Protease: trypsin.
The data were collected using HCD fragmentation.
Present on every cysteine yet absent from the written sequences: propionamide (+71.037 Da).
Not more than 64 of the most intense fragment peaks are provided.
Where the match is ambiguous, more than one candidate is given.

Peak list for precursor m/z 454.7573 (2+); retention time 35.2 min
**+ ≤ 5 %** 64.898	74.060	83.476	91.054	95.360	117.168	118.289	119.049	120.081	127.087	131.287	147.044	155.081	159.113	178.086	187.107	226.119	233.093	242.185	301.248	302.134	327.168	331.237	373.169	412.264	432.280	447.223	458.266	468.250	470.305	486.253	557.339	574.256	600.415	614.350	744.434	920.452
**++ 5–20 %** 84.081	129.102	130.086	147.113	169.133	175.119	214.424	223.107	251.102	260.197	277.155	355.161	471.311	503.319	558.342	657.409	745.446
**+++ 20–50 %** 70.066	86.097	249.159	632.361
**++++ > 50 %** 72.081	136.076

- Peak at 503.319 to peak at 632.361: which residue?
  Gap: 129.042 | Match: glutamate (E) | Residue mass: 129.043

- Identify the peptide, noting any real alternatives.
  YIEATALK
Confidence in the match: 0.99
Close rivals: n/a

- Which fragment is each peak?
  y1 at 147.11, y2 at 260.20, y3 at 331.24, y4 at 432.28, y5 at 503.32, y6 at 632.36, y7 at 745.45, b2 at 277.16, y1-H2O at 129.10, y1-NH3 at 130.09, y2-H2O at 242.19, y6-H2O at 614.35, a2 at 249.16, internal EAT at 302.13, internal EATA at 373.17, Imm-T at 74.06, Imm-K-NH3 at 84.08, Imm-L/I at 86.10, Imm-Y at 136.08

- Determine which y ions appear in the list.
  y1, y2, y3, y4, y5, y6 and y7.

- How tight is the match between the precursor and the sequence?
  With a calculated m/z of 454.7580, the error comes to -1.6 ppm.

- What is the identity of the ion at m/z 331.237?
  Ion y3 is the peak at m/z 331.237: the last 3 residues (ALK), charge 1+.

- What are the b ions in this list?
  b2.